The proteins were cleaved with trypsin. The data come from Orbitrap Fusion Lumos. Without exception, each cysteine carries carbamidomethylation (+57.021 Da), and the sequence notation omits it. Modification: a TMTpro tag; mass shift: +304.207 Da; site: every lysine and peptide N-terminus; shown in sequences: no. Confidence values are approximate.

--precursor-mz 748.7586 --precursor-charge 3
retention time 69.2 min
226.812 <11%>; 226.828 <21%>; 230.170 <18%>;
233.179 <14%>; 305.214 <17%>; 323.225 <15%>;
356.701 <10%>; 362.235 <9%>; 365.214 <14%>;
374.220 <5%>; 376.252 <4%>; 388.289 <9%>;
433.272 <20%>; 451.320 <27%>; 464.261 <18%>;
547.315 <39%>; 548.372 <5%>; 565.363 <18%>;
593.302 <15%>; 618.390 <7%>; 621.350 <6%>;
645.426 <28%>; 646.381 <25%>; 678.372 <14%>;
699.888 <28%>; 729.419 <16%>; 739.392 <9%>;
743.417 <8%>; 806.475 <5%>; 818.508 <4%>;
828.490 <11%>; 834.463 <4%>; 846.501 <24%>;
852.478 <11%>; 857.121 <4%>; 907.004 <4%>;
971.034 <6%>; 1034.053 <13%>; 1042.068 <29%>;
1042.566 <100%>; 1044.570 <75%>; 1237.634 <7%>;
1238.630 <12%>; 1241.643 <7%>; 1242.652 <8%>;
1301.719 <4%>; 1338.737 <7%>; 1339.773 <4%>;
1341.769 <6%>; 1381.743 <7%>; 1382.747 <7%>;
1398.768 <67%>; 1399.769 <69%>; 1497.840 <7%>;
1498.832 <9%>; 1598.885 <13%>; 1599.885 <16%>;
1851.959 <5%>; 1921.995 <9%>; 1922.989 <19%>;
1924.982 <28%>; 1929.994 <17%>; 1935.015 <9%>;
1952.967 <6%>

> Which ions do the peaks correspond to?
1399.77 (y9+i), 1398.77 (y9), 547.32 (b3), 699.89 (y9(2+)), 646.38 (b4), 846.50 (b6), 433.27 (b2), 464.26 (y4), 305.21 (cleaved tag), 729.42 (b5-H2O), 1599.89 (y11+i), 593.30 (y5), 1598.89 (y11), 828.49 (b6-H2O), 362.24 (b1), 1498.83 (y10+i), 1382.75 (y9-NH3+i), 618.39 (a4), 1497.84 (y10), 1381.74 (y9-NH3), 806.48 (internal-PFKE), 818.51 (a6), 1301.72 (y8)

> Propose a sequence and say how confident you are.
1. GANVTVPFKEEAFAR (near certain, 99%)

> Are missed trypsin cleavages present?
Missed cleavage count: 1; located after K9.

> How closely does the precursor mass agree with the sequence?
We calculate m/z 748.7593, so the error is -0.9 ppm.